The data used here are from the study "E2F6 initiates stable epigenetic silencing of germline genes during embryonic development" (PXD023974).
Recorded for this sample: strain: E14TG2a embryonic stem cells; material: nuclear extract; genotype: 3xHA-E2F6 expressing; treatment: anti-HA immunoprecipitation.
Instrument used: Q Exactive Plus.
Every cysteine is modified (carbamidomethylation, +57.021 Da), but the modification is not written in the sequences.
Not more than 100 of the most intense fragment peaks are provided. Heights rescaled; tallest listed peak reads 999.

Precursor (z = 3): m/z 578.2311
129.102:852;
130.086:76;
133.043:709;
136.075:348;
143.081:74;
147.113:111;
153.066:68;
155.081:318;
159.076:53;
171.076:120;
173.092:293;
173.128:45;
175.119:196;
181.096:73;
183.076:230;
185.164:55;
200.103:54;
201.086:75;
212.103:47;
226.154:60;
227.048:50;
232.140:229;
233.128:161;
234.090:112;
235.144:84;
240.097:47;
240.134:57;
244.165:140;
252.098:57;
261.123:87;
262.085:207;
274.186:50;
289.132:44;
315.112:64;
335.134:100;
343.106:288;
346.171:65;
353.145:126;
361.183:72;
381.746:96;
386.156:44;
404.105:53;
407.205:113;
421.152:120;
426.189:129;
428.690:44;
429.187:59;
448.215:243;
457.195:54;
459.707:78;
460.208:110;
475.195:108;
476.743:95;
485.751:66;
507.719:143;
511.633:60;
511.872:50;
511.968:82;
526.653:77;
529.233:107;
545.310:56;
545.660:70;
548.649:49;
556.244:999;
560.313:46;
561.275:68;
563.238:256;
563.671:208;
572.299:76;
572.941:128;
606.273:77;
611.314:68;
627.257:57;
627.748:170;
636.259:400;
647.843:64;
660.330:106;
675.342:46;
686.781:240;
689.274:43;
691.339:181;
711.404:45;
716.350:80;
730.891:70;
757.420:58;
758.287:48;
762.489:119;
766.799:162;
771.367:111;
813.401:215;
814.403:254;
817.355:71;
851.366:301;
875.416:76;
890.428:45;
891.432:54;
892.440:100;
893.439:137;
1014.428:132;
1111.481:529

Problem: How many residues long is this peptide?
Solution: A total of 14 residues.

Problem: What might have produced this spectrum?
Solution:
1. EACTCPYCKDSEGR (0.99)

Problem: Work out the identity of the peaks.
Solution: 133.043 C(cam) immonium, 136.075 Y immonium, 173.092 a2, 175.119 y1, 181.096 y3^2, 183.076 b2-18, 201.086 b2, 232.140 y2, 233.128 internal PY-28, 234.090 internal CT-28, 261.123 internal PY, 262.085 internal CT, 289.132 internal CK, 343.106 b3-18, 346.171 y6^2, 361.183 y3, 421.152 internal CPY, 426.189 y7^2, 448.215 y4, 460.208 internal KDSE, 507.719 y8^2, 556.244 y9^2, 563.238 y5, 627.257 y10-18^2, 627.748 y10-17^2, 636.259 y10^2, 686.781 y11^2, 691.339 y6, 758.287 y12-17^2, 766.799 y12^2, 851.366 y7, 1014.428 y8, 1111.481 y9

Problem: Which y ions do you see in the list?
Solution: y1, y2, y3, y4, y5, y6, y7, y8, y9, y10, y11 and y12.

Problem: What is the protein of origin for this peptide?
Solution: Transcription factor Sp1 (Sp1, O89090), residues 603 to 616.

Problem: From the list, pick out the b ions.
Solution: b2.